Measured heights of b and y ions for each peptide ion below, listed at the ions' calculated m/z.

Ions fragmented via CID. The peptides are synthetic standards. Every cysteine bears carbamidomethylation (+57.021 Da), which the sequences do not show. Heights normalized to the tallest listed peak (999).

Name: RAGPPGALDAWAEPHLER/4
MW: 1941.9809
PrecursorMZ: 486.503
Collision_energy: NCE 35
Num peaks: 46
175.119 10 y1+
185.440 10 y4+++
191.614 10 b4++
228.146 10 b2+
240.140 20 b5++
268.651 20 b6++
284.484 10 y7+++
285.167 30 b3+
304.162 200 y2+
326.182 90 y5++
346.510 80 y8+++
360.711 400 b8++
370.189 70 y9+++
382.220 50 b4+
390.704 90 y6++
408.532 120 y10+++
417.246 20 y3+
418.225 170 b9++
426.222 240 y7++
446.226 370 y11+++
453.743 340 b10++
469.905 90 y12+++
479.272 20 b5+
519.262 490 y8++
521.263 20 y14+++
536.294 70 b6+
546.783 200 b11++
553.614 10 y15+++
554.780 230 y9++
572.622 50 y16+++
582.301 90 b12++
590.297 10 b17+++
596.301 20 y17+++
607.331 360 b7+
612.294 999 y10++
646.823 50 b13++
651.357 40 y5+
668.836 260 y11++
704.354 20 y12++
720.415 50 b8+
732.865 80 y13++
780.400 10 y6+
781.392 30 y14++
835.442 30 b9+
851.437 10 y7+
906.479 20 b10+

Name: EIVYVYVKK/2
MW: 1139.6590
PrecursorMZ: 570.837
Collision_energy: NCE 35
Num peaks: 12
243.134 210 b2+
275.208 53 y2+
342.202 105 b3+
374.276 53 y3+
400.239 105 y6++
449.773 473 y7++
506.315 158 y8++
537.340 526 y4+
636.408 526 y5+
799.471 999 y6+
866.466 53 b7+
898.540 841 y7+

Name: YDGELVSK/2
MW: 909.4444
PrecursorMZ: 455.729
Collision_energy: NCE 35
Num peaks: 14
147.113 50 y1+
234.145 160 y2+
279.098 410 b2+
333.213 80 y3+
336.119 20 b3+
374.198 30 y7++
446.297 999 y4+
465.162 20 b4+
575.340 30 y5+
578.246 30 b5+
632.361 979 y6+
677.314 40 b6+
747.388 230 y7+
764.346 30 b7+

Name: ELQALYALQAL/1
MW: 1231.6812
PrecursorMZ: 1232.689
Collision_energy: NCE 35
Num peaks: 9
555.314 20 b5+
678.382 20 y6+
718.377 80 b6+
789.414 180 b7+
791.466 20 y7+
902.498 360 b8+
990.562 20 y9+
1030.557 290 b9+
1101.594 999 b10+

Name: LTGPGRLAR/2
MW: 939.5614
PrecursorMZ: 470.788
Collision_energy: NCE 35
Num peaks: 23
175.119 673 y1+
215.139 195 b2+
246.156 119 y2+
258.174 22 y4++
272.160 43 b3+
286.685 11 y5++
291.672 11 b6++
335.211 337 y6++
348.214 22 b7++
359.240 315 y3+
363.722 999 y7++
369.213 43 b4+
383.732 206 b8++
414.246 749 y8++
426.235 33 b5+
515.341 33 y4+
572.363 22 y5+
582.336 141 b6+
669.415 65 y6+
695.420 87 b7+
726.437 163 y7+
766.457 912 b8+
827.485 22 y8+

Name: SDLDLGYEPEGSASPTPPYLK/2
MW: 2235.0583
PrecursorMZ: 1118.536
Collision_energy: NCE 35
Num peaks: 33
431.177 20 b4+
520.313 20 y4+
530.787 10 y10++
544.261 30 b5+
601.283 30 b6+
617.366 200 y5+
672.346 40 y13++
718.413 30 y6+
736.867 20 y14++
764.346 90 b7+
815.466 140 y7+
818.399 10 y15++
846.909 20 y16++
893.389 320 b8+
902.498 200 y8+
903.451 270 y17++
960.965 20 y18++
973.535 100 y9+
990.441 30 b9+
1060.567 90 y10+
1075.020 70 y20++
1176.505 30 b11+
1246.631 30 y12+
1263.538 30 b12+
1334.575 90 b13+
1343.684 999 y13+
1421.607 80 b14+
1472.727 270 y14+
1619.707 120 b16+
1635.790 70 y15+
1692.812 160 y16+
1805.896 20 y17+
1976.876 10 b19+